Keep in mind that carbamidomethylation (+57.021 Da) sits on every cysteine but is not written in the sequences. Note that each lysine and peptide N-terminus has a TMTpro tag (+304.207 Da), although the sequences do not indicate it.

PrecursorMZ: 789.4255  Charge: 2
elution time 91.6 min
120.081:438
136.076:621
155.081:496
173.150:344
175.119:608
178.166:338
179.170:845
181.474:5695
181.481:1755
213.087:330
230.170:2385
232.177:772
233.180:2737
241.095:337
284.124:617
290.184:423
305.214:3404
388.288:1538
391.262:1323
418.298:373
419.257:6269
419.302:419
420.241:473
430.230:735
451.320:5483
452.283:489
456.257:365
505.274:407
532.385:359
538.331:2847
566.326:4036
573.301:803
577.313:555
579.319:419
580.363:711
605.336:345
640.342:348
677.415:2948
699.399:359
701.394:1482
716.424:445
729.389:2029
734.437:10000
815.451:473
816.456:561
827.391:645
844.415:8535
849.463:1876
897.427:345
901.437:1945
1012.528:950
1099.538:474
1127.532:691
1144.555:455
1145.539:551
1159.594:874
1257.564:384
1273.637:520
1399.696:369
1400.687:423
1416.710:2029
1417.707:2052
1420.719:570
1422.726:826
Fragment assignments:
- 734.437: y4
- 844.415: b4
- 419.257: b1
- 451.320: y1
- 566.326: b2
- 305.214: tag ion
- 677.415: y3
- 538.331: a2
- 729.389: b3
- 901.437: b5
- 849.463: y5
- 701.394: a3
- 391.262: a1
- 1012.528: y6
- 1159.594: y7
- 580.363: y2
- 1127.532: b7
- 827.391: b4-NH3
- 136.076: Imm-Y
- 284.124: GPE internal
- 155.081: GP internal
- 1099.538: a7
- 716.424: y4-H2O
- 120.081: Imm-F
Best match: NFYDGPEK
Conf.: 0.99
PTMs: only the fixed ones; Formula: C60[13C]14H110N12[15N]4O21; Calculated mass: 1576.8383 Da; Species: Mus musculus; Neutral mass: 1576.836 Da; Order taken from the database: none

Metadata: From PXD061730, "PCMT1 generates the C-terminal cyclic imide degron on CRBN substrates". Organisms in this study: Homo sapiens and Mus musculus. Recorded for this sample: run type: fraction series; material: hippocampus; tmt channels: wild type and Crbn knockout mice (4 each); fraction: 4. Cleavage enzyme: trypsin. Run on Orbitrap Eclipse, fragmented with HCD.